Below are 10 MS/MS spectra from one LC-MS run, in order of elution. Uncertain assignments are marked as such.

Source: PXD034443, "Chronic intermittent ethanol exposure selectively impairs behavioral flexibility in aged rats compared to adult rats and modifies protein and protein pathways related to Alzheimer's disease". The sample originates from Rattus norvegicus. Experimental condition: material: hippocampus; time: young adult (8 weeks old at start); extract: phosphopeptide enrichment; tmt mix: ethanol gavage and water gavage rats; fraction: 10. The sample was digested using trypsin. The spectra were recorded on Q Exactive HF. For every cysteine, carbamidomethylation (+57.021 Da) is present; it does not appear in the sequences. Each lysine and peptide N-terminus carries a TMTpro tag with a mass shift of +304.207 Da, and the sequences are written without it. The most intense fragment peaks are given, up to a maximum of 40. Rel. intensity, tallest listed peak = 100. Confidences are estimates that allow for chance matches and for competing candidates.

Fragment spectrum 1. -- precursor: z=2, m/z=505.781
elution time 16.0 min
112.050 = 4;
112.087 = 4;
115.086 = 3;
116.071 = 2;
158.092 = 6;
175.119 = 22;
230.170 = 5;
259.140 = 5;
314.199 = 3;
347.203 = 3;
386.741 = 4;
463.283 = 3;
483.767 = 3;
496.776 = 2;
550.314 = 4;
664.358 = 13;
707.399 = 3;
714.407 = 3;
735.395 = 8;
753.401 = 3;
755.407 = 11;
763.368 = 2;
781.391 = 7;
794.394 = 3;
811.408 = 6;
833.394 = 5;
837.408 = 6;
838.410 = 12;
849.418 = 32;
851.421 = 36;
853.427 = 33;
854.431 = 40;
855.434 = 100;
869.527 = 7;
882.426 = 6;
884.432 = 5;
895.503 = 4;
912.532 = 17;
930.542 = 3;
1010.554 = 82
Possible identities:
1) GTSNATR - 90%
Mods: only the fixed ones; Matched intensity: 30%; Neutral mass: 1009.547 Da
Explained peaks:
112.050 = 4 unassigned;
112.087 = 4 Imm-R-NH3;
115.086 = 3 unassigned;
116.071 = 2 unassigned;
158.092 = 6 y1-NH3;
175.119 = 22 y1;
230.170 = 5 unassigned;
259.140 = 5 y2-NH3;
314.199 = 3 unassigned;
347.203 = 3 y3;
386.741 = 4 unassigned;
463.283 = 3 b2;
483.767 = 3 unassigned;
496.776 = 2 precursor-H2O 2+;
550.314 = 4 b3;
664.358 = 13 b4;
707.399 = 3 a5;
714.407 = 3 unassigned;
735.395 = 8 b5;
753.401 = 3 unassigned;
755.407 = 11 unassigned;
763.368 = 2 unassigned;
781.391 = 7 unassigned;
794.394 = 3 unassigned;
811.408 = 6 unassigned;
833.394 = 5 unassigned;
837.408 = 6 unassigned;
838.410 = 12 unassigned;
849.418 = 32 unassigned;
851.421 = 36 unassigned;
853.427 = 33 unassigned;
854.431 = 40 unassigned;
855.434 = 100 unassigned;
869.527 = 7 unassigned;
882.426 = 6 unassigned;
884.432 = 5 unassigned;
895.503 = 4 unassigned;
912.532 = 17 unassigned;
930.542 = 3 unassigned;
1010.554 = 82 precursor

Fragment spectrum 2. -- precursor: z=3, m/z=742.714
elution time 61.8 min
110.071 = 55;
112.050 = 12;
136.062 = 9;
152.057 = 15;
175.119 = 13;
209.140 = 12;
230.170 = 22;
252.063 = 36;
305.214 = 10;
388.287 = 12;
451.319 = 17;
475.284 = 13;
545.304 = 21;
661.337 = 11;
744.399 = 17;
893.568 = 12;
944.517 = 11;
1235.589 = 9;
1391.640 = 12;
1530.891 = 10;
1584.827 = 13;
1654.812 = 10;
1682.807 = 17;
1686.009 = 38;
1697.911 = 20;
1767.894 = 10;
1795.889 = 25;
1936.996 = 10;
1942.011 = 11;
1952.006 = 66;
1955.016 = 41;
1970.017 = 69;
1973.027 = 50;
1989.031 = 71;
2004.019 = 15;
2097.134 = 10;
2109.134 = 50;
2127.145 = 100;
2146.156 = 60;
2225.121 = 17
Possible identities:
1) KSS(ph)MCSLAQPATTR - 70%
2) KS(ph)SMCSLAQPATTR - 15%
Protein's organism: Rattus norvegicus; Neutral mass: 2225.120 Da
Explained peaks (top candidate):
110.071 = 55 unassigned;
112.050 = 12 unassigned;
136.062 = 9 unassigned;
152.057 = 15 unassigned;
175.119 = 13 y1;
209.140 = 12 unassigned;
230.170 = 22 unassigned;
252.063 = 36 unassigned;
305.214 = 10 whole tag;
388.287 = 12 unassigned;
451.319 = 17 unassigned;
475.284 = 13 unassigned;
545.304 = 21 y5;
661.337 = 11 unassigned;
744.399 = 17 y7;
893.568 = 12 b3-H3PO4;
944.517 = 11 y9;
1235.589 = 9 y11;
1391.640 = 12 y13-H3PO4;
1530.891 = 10 unassigned;
1584.827 = 13 unassigned;
1654.812 = 10 unassigned;
1682.807 = 17 unassigned;
1686.009 = 38 unassigned;
1697.911 = 20 unassigned;
1767.894 = 10 unassigned;
1795.889 = 25 unassigned;
1936.996 = 10 unassigned;
1942.011 = 11 unassigned;
1952.006 = 66 unassigned;
1955.016 = 41 unassigned;
1970.017 = 69 unassigned;
1973.027 = 50 unassigned;
1989.031 = 71 unassigned;
2004.019 = 15 unassigned;
2097.134 = 10 unassigned;
2109.134 = 50 unassigned;
2127.145 = 100 unassigned;
2146.156 = 60 unassigned;
2225.121 = 17 unassigned

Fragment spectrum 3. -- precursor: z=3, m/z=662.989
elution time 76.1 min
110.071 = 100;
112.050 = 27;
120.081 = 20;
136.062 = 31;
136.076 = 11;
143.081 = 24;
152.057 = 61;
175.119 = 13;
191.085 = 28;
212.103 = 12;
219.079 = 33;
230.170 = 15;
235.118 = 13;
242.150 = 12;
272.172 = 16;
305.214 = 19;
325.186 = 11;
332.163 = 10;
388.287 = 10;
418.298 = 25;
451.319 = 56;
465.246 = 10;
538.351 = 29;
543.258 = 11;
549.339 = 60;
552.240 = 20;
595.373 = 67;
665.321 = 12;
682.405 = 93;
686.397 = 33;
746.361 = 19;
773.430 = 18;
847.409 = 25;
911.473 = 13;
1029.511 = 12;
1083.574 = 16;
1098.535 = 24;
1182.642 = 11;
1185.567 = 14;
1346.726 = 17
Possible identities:
1) LMHSSS(ph)LTNSCIPR - 75%
2) LMHSS(ph)SLTNSCIPR - 20%
Neutral mass: 1985.945 Da
Explained peaks (top candidate):
110.071 = 100 Imm-H;
112.050 = 27 unassigned;
120.081 = 20 unassigned;
136.062 = 31 unassigned;
136.076 = 11 unassigned;
143.081 = 24 unassigned;
152.057 = 61 unassigned;
175.119 = 13 y1;
191.085 = 28 unassigned;
212.103 = 12 unassigned;
219.079 = 33 unassigned;
230.170 = 15 unassigned;
235.118 = 13 unassigned;
242.150 = 12 unassigned;
272.172 = 16 y2;
305.214 = 19 whole tag;
325.186 = 11 unassigned;
332.163 = 10 unassigned;
388.287 = 10 unassigned;
418.298 = 25 b1;
451.319 = 56 unassigned;
465.246 = 10 b6-H3PO4 2+;
538.351 = 29 unassigned;
543.258 = 11 unassigned;
549.339 = 60 b2;
552.240 = 20 unassigned;
595.373 = 67 unassigned;
665.321 = 12 unassigned;
682.405 = 93 unassigned;
686.397 = 33 b3;
746.361 = 19 y6;
773.430 = 18 b4;
847.409 = 25 y7;
911.473 = 13 unassigned;
1029.511 = 12 y9-H3PO4;
1083.574 = 16 unassigned;
1098.535 = 24 unassigned;
1182.642 = 11 unassigned;
1185.567 = 14 unassigned;
1346.726 = 17 unassigned

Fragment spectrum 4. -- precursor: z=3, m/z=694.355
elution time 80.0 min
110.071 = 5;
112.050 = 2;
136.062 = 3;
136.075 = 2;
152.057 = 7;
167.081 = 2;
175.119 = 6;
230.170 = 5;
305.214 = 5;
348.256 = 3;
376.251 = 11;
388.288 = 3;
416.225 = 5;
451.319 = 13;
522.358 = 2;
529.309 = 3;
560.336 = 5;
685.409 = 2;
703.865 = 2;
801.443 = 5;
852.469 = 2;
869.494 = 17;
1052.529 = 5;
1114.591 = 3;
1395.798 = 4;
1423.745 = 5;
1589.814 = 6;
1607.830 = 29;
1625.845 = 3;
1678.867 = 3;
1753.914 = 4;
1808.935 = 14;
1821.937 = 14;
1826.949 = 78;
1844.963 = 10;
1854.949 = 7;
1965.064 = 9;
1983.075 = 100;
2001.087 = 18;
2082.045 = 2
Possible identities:
1) APSPSGLMS(ph)PSRLPGSR - 98%
Mods: phosphorylation on S9; Matched intensity: 24%; Protein's organism: Rattus norvegicus; Neutral mass: 2080.043 Da
Explained peaks:
110.071 = 5 unassigned;
112.050 = 2 unassigned;
136.062 = 3 unassigned;
136.075 = 2 unassigned;
152.057 = 7 unassigned;
167.081 = 2 unassigned;
175.119 = 6 y1;
230.170 = 5 unassigned;
305.214 = 5 whole tag;
348.256 = 3 a1;
376.251 = 11 b1;
388.288 = 3 unassigned;
416.225 = 5 y4;
451.319 = 13 unassigned;
522.358 = 2 unassigned;
529.309 = 3 y5;
560.336 = 5 b3;
685.409 = 2 y6;
703.865 = 2 unassigned;
801.443 = 5 b6;
852.469 = 2 y8-NH3;
869.494 = 17 y8;
1052.529 = 5 unassigned;
1114.591 = 3 b9-H3PO4;
1395.798 = 4 unassigned;
1423.745 = 5 y14-H3PO4;
1589.814 = 6 unassigned;
1607.830 = 29 y16-H3PO4;
1625.845 = 3 unassigned;
1678.867 = 3 unassigned;
1753.914 = 4 unassigned;
1808.935 = 14 unassigned;
1821.937 = 14 unassigned;
1826.949 = 78 unassigned;
1844.963 = 10 unassigned;
1854.949 = 7 unassigned;
1965.064 = 9 unassigned;
1983.075 = 100 unassigned;
2001.087 = 18 unassigned;
2082.045 = 2 unassigned

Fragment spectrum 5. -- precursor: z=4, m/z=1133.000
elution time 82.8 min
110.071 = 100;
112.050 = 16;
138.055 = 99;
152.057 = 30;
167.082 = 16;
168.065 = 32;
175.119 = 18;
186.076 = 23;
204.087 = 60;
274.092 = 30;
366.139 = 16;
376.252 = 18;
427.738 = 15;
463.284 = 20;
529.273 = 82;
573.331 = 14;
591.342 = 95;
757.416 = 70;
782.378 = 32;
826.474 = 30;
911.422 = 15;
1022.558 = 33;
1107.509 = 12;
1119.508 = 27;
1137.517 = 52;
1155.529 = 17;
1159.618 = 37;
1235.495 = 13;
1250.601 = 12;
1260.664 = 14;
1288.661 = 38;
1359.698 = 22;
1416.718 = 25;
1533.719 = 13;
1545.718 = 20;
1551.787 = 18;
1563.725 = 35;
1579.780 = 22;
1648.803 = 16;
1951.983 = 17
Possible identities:
1) ASQPS(ph)PPAHEAGYSTLAQSYTSDHPSELPEEPSS(ph)PQER - 70%
2) ASQPS(ph)PPAHEAGYSTLAQSYTSDHPSELPEEPS(ph)SPQER - 20%
Protein's organism: Rattus norvegicus; Neutral mass: 4527.971 Da
Explained peaks (top candidate):
110.071 = 100 Imm-H;
112.050 = 16 unassigned;
138.055 = 99 unassigned;
152.057 = 30 unassigned;
167.082 = 16 unassigned;
168.065 = 32 unassigned;
175.119 = 18 y1;
186.076 = 23 unassigned;
204.087 = 60 unassigned;
274.092 = 30 unassigned;
366.139 = 16 unassigned;
376.252 = 18 b1;
427.738 = 15 unassigned;
463.284 = 20 b2;
529.273 = 82 y4;
573.331 = 14 b3-H2O;
591.342 = 95 b3;
757.416 = 70 b5-H3PO4;
782.378 = 32 y7-H3PO4;
826.474 = 30 unassigned;
911.422 = 15 y8-H3PO4;
1022.558 = 33 b8-H3PO4;
1107.509 = 12 unassigned;
1119.508 = 27 unassigned;
1137.517 = 52 y10-H3PO4;
1155.529 = 17 unassigned;
1159.618 = 37 b9-H3PO4;
1235.495 = 13 y10;
1250.601 = 12 y11-H3PO4;
1260.664 = 14 unassigned;
1288.661 = 38 b10-H3PO4;
1359.698 = 22 b11-H3PO4;
1416.718 = 25 b12-H3PO4;
1533.719 = 13 unassigned;
1545.718 = 20 unassigned;
1551.787 = 18 unassigned;
1563.725 = 35 y14-H3PO4;
1579.780 = 22 b13-H3PO4;
1648.803 = 16 unassigned;
1951.983 = 17 b17-H3PO4

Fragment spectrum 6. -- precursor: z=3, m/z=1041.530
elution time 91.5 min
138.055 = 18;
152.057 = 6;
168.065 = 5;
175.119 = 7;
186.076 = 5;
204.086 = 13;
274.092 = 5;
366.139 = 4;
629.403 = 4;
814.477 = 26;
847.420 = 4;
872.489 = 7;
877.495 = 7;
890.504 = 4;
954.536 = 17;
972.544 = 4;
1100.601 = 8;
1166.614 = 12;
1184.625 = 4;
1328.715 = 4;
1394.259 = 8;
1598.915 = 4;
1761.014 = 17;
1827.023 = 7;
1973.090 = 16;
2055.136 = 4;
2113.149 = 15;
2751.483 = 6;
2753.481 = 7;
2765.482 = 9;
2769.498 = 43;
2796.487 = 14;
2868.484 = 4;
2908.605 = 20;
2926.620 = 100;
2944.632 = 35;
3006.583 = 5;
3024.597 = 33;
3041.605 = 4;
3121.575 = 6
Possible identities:
1) RVS(ph)QDLDVEKPDAS(ph)PTSLQLR - 90%
Mods: phosphorylation on S3 and phosphorylation on S14; Matched intensity: 25%; Neutral mass: 3121.568 Da
Explained peaks:
138.055 = 18 unassigned;
152.057 = 6 unassigned;
168.065 = 5 unassigned;
175.119 = 7 y1;
186.076 = 5 unassigned;
204.086 = 13 unassigned;
274.092 = 5 unassigned;
366.139 = 4 unassigned;
629.403 = 4 b3-H3PO4;
814.477 = 26 y7;
847.420 = 4 unassigned;
872.489 = 7 b5-H3PO4;
877.495 = 7 unassigned;
890.504 = 4 unassigned;
954.536 = 17 y9-H3PO4;
972.544 = 4 unassigned;
1100.601 = 8 b7-H3PO4;
1166.614 = 12 y11-H3PO4;
1184.625 = 4 unassigned;
1328.715 = 4 b9-H3PO4;
1394.259 = 8 unassigned;
1598.915 = 4 y12-H3PO4;
1761.014 = 17 b10-H3PO4;
1827.023 = 7 y14-H3PO4;
1973.090 = 16 b12-H3PO4;
2055.136 = 4 y16-H3PO4;
2113.149 = 15 unassigned;
2751.483 = 6 unassigned;
2753.481 = 7 unassigned;
2765.482 = 9 unassigned;
2769.498 = 43 unassigned;
2796.487 = 14 unassigned;
2868.484 = 4 unassigned;
2908.605 = 20 unassigned;
2926.620 = 100 unassigned;
2944.632 = 35 unassigned;
3006.583 = 5 unassigned;
3024.597 = 33 unassigned;
3041.605 = 4 unassigned;
3121.575 = 6 unassigned

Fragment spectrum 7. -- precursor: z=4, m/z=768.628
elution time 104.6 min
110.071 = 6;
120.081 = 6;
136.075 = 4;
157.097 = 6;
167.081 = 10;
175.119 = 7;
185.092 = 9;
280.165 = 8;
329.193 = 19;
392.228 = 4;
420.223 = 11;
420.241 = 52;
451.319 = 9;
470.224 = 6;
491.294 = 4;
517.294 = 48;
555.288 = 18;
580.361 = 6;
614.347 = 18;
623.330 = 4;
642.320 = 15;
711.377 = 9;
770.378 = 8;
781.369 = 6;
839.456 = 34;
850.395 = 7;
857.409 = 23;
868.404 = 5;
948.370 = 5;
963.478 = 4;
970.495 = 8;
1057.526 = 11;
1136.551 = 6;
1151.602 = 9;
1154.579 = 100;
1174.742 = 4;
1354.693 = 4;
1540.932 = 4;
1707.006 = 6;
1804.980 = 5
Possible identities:
1) DPPPQPS(ph)LGDSLESIPSLSQSPEPGR - 65%
2) DPPPQPSLGDS(ph)LESIPSLSQSPEPGR - 30%
Protein's organism: Rattus norvegicus; Neutral mass: 3070.483 Da
Explained peaks (top candidate):
110.071 = 6 unassigned;
120.081 = 6 unassigned;
136.075 = 4 unassigned;
157.097 = 6 int(PS-CO);
167.081 = 10 int(PS-H2O);
175.119 = 7 y1;
185.092 = 9 int(PS);
280.165 = 8 unassigned;
329.193 = 19 y3;
392.228 = 4 unassigned;
420.223 = 11 int(PPPQ);
420.241 = 52 b1;
451.319 = 9 unassigned;
470.224 = 6 unassigned;
491.294 = 4 unassigned;
517.294 = 48 b2;
555.288 = 18 y5;
580.361 = 6 unassigned;
614.347 = 18 b3;
623.330 = 4 unassigned;
642.320 = 15 y6;
711.377 = 9 unassigned;
770.378 = 8 y7;
781.369 = 6 unassigned;
839.456 = 34 b5;
850.395 = 7 unassigned;
857.409 = 23 y8;
868.404 = 5 unassigned;
948.370 = 5 unassigned;
963.478 = 4 unassigned;
970.495 = 8 y9;
1057.526 = 11 y10;
1136.551 = 6 unassigned;
1151.602 = 9 unassigned;
1154.579 = 100 y11;
1174.742 = 4 unassigned;
1354.693 = 4 y13;
1540.932 = 4 unassigned;
1707.006 = 6 unassigned;
1804.980 = 5 unassigned

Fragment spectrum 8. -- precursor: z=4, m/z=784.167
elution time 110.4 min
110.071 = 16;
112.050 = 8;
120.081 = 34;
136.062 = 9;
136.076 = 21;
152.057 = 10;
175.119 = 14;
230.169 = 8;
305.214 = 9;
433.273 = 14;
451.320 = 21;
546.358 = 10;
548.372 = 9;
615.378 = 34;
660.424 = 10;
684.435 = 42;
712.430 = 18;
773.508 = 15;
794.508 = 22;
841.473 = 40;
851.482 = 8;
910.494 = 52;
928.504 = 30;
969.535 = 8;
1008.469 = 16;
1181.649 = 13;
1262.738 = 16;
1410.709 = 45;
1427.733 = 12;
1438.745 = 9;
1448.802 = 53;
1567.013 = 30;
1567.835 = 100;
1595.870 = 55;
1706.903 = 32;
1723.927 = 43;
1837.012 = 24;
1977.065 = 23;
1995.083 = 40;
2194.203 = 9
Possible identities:
1) QLS(ph)PESLGTLQFGELNLGKEER - 99%
Mods: phosphorylation on S3; Matched intensity: 62%; Neutral mass: 3132.639 Da
Explained peaks:
110.071 = 16 unassigned;
112.050 = 8 unassigned;
120.081 = 34 Imm-F;
136.062 = 9 unassigned;
136.076 = 21 unassigned;
152.057 = 10 unassigned;
175.119 = 14 y1;
230.169 = 8 unassigned;
305.214 = 9 whole tag;
433.273 = 14 b1;
451.320 = 21 unassigned;
546.358 = 10 b2;
548.372 = 9 unassigned;
615.378 = 34 b3-H3PO4;
660.424 = 10 unassigned;
684.435 = 42 unassigned;
712.430 = 18 b4-H3PO4;
773.508 = 15 unassigned;
794.508 = 22 unassigned;
841.473 = 40 b5-H3PO4;
851.482 = 8 unassigned;
910.494 = 52 y13-NH3 2+;
928.504 = 30 b6-H3PO4;
969.535 = 8 y14 2+;
1008.469 = 16 b6-H2O;
1181.649 = 13 unassigned;
1262.738 = 16 y8;
1410.709 = 45 b10;
1427.733 = 12 unassigned;
1438.745 = 9 unassigned;
1448.802 = 53 y10;
1567.013 = 30 unassigned;
1567.835 = 100 unassigned;
1595.870 = 55 y11;
1706.903 = 32 y12-NH3;
1723.927 = 43 y12;
1837.012 = 24 y13;
1977.065 = 23 y15-H2O;
1995.083 = 40 y15;
2194.203 = 9 unassigned

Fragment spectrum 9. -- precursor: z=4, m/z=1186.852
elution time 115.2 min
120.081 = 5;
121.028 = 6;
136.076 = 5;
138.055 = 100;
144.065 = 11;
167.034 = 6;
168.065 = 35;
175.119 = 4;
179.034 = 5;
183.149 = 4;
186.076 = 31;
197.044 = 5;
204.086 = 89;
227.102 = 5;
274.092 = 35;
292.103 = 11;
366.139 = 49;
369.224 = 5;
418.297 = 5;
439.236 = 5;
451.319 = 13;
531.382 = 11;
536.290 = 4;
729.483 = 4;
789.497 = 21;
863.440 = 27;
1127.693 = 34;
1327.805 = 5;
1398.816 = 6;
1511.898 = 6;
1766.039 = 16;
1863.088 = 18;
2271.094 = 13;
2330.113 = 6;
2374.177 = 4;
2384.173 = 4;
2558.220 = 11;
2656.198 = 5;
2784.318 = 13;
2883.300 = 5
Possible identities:
1) ETEAQPPS(ph)LPEHGPESDLEVEPEPPPMLSLPLQPPLLPPR - 50%
2) ETEAQPPSLPEHGPES(ph)DLEVEPEPPPMLSLPLQPPLLPPR - 40%
Neutral mass: 4743.379 Da
Explained peaks (top candidate):
120.081 = 5 unassigned;
121.028 = 6 unassigned;
136.076 = 5 unassigned;
138.055 = 100 unassigned;
144.065 = 11 unassigned;
167.034 = 6 unassigned;
168.065 = 35 unassigned;
175.119 = 4 y1;
179.034 = 5 unassigned;
183.149 = 4 unassigned;
186.076 = 31 unassigned;
197.044 = 5 unassigned;
204.086 = 89 unassigned;
227.102 = 5 unassigned;
274.092 = 35 unassigned;
292.103 = 11 unassigned;
366.139 = 49 unassigned;
369.224 = 5 y3;
418.297 = 5 unassigned;
439.236 = 5 int(PPML);
451.319 = 13 unassigned;
531.382 = 11 unassigned;
536.290 = 4 int(PPPML);
729.483 = 4 unassigned;
789.497 = 21 y7;
863.440 = 27 b5;
1127.693 = 34 y10;
1327.805 = 5 y12;
1398.816 = 6 unassigned;
1511.898 = 6 unassigned;
1766.039 = 16 y16;
1863.088 = 18 y17;
2271.094 = 13 unassigned;
2330.113 = 6 b19-H3PO4;
2374.177 = 4 unassigned;
2384.173 = 4 unassigned;
2558.220 = 11 b21-H3PO4;
2656.198 = 5 b21;
2784.318 = 13 b23-H3PO4;
2883.300 = 5 unassigned

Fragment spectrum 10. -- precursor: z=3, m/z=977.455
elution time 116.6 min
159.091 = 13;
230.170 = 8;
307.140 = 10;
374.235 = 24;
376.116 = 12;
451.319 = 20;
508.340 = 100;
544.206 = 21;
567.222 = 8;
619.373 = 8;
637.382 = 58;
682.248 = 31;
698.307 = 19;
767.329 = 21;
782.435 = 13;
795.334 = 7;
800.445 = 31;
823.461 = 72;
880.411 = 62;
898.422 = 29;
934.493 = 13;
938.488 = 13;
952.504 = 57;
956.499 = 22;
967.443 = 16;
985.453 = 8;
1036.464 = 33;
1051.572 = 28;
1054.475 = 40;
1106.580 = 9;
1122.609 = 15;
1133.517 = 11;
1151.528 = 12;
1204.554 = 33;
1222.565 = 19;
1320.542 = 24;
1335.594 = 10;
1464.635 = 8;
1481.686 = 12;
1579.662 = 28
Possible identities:
1) S(ph)PESLSS(ph)PAMEDLAVEWEGK - 95%
Mods: phosphorylation on S1 and phosphorylation on S7; Matched intensity: 72%; Neutral mass: 2929.343 Da
Explained peaks:
159.091 = 13 Imm-W;
230.170 = 8 unassigned;
307.140 = 10 unassigned;
374.235 = 24 unassigned;
376.116 = 12 int(MED);
451.319 = 20 y1;
508.340 = 100 y2;
544.206 = 21 int(PAMED);
567.222 = 8 unassigned;
619.373 = 8 y3-H2O;
637.382 = 58 y3;
682.248 = 31 unassigned;
698.307 = 19 b3;
767.329 = 21 b4-H2O;
782.435 = 13 unassigned;
795.334 = 7 unassigned;
800.445 = 31 b5-H3PO4;
823.461 = 72 y4;
880.411 = 62 b5-H2O;
898.422 = 29 b5;
934.493 = 13 y5-H2O;
938.488 = 13 unassigned;
952.504 = 57 y5;
956.499 = 22 unassigned;
967.443 = 16 b6-H2O;
985.453 = 8 b6;
1036.464 = 33 unassigned;
1051.572 = 28 y6;
1054.475 = 40 b7-H3PO4;
1106.580 = 9 unassigned;
1122.609 = 15 y7;
1133.517 = 11 unassigned;
1151.528 = 12 b8-H3PO4;
1204.554 = 33 unassigned;
1222.565 = 19 b9-H3PO4;
1320.542 = 24 b9;
1335.594 = 10 unassigned;
1464.635 = 8 unassigned;
1481.686 = 12 unassigned;
1579.662 = 28 unassigned